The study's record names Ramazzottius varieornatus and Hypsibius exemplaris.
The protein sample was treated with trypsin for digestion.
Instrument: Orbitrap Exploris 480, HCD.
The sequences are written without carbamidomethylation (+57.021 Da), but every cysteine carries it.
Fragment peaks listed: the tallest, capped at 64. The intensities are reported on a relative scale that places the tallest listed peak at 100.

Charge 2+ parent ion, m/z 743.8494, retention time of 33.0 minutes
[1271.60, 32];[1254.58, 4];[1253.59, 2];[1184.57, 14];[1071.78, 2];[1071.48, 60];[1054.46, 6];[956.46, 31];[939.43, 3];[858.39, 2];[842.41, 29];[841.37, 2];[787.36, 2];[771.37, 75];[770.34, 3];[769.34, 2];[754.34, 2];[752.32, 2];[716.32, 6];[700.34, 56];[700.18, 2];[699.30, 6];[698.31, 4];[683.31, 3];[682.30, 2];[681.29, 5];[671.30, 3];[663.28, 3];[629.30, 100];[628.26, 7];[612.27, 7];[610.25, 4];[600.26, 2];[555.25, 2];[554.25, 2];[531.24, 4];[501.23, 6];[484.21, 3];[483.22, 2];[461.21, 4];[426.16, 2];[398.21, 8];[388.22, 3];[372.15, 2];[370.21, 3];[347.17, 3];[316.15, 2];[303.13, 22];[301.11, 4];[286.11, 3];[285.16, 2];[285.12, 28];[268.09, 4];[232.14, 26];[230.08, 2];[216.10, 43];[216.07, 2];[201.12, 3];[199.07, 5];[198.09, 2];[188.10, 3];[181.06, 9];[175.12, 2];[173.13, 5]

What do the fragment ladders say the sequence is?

The neutral mass is 1485.684 Da for the 2+ precursor at m/z 743.8494.

y ladder, read from the C-terminal end, beginning with water plus a proton (19.018):
y1 175.12: +156.10 = R
y2 232.14: +57.02 = G
y3 347.17: +115.03 = D
y4 461.21: +114.04 = N
y6 629.30: +168.09 = a gap that may be A + P (this step gives no order)
y7 700.34: +71.04 = A
y8 771.37: +71.03 = A
y9 842.41: +71.04 = A
y10 956.46: +114.05 = N
y11 1071.48: +115.02 = D
y12 1184.57: +113.09 = L/I
y13 1271.60: +87.03 = S
Subtract the last y ion from the whole peptide (MH+): 215.09 = a gap that may be N + T, or Q + S (this step gives no order)

b series, read from the N-terminus, beginning at a proton (1.007):
b2 216.10: +215.09 = a gap that may be N + T, or Q + S (this step gives no order)
b3 303.13: +87.03 = S
b5 531.24: +228.11 = a gap that may be D + L/I, or E + V, or M + P (this step gives no order)
b7 716.32: +185.08 = a gap that may be A + N, or G + Q (this step gives no order)
b8 787.36: +71.04 = A
b9 858.39: +71.03 = A

So far the sequence reads {215.09}SLDNAAA{168.09}NDGR, with masses in place of the unread parts. Mass does not tell L from I, so L stands for either.

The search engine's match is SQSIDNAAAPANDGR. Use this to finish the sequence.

SQ weighs 215.091, for the gap of 215.09.
PA weighs 168.090, for the gap of 168.09.
The peptide's calculated mass is 1485.681 Da.

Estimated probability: 0.99
Fragment matches:
629.30: y6
771.37: y8
1071.48: y11
700.34: y7
216.10: b2
1271.60: y13
956.46: y10
842.41: y9
285.12: b3-H2O
232.14: y2
303.13: b3
1184.57: y12
612.27: y6-NH3
628.26: b6-NH3
699.30: b7-NH3
1054.46: y11-NH3
716.32: b7
173.13: SI-CO internal
199.07: b2-NH3
461.21: y4
531.24: b5
301.11: DNA internal
1254.58: y13-NH3
698.31: b7-H2O
347.17: y3
770.34: b8-NH3
286.11: b3-NH3
683.31: y7-NH3
201.12: SI internal
939.43: y10-NH3
188.10: a2
841.37: b9-NH3
754.34: y8-NH3
372.15: DNAA internal
230.08: DN internal
769.34: b8-H2O
316.15: SID internal
175.12: y1
198.09: b2-H2O
858.39: b9
787.36: b8
1253.59: y13-H2O